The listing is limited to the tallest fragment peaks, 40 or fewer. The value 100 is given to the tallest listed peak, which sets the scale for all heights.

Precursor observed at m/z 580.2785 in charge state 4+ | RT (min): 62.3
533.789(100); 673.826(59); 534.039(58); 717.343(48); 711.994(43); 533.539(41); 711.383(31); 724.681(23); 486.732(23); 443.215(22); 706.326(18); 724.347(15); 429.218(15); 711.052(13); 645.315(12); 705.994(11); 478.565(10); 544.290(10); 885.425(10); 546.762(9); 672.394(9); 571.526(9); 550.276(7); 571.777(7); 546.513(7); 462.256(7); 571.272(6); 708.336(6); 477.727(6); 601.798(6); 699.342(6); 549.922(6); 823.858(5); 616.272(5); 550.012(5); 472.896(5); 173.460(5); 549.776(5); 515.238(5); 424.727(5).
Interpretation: ALQRDDWSGSDGKDDPIEVSK
Posterior probability: 99%
Mods: none | Monoisotopic mass: 2317.0822 Da | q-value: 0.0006 | Protein match: Nuclear pore complex protein Nup133 (Nup133, Q8R0G9) | Observed mass: 2317.085 Da | Order taken from the database: A1-L2, Q3-D6, G12-D15, P16-I17, E18-K21
Fragment matches:
| m/z | ion |
|---|---|
| 673.826 | y13²⁺ |
| 717.343 | y14²⁺ |
| 711.994 | y19³⁺ |
| 486.732 | b8²⁺ |
| 443.215 | b7²⁺ |
| 645.315 | y12²⁺ |
| 478.565 | y14³⁺ |
| 544.290 | y10²⁺ |
| 885.425 | b7 |
| 672.394 | y6 |
| 462.256 | y4 |
| 708.336 | y14-H2O²⁺ |
| 477.727 | b8-H2O²⁺ |
| 601.798 | y11²⁺ |
| 699.342 | b6 |
| 823.858 | b15²⁺ |
| 616.272 | b11²⁺ |
| 515.238 | b9²⁺ |

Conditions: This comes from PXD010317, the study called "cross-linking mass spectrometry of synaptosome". Material from Mus musculus was analysed. Recorded for this sample: run type: fraction series; strain: C57BL/6; material: cerebellum; extract: synaptosome fraction; treatment: DSSO cross-linking; fraction: SCX fraction 17. Proteins were digested with trypsin. Instrument used: LTQ Orbitrap Elite. Fragmentation used: CID.